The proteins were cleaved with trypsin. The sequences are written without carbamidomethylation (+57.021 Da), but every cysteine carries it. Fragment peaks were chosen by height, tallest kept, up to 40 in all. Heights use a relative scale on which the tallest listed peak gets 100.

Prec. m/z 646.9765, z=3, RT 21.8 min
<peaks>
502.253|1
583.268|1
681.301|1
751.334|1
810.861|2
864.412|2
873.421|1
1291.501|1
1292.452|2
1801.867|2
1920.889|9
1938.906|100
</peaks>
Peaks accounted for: 681.30 (b7); 751.33 (b15-18(2+)); 810.86 (b16(2+)); 864.41 (y17-17(2+)); 1801.87 (y18)
Peptide: HGGPFANIAHGCNSVTATK
How sure: 60%
Next best: n/a
Measured neutral mass: 1937.908 Da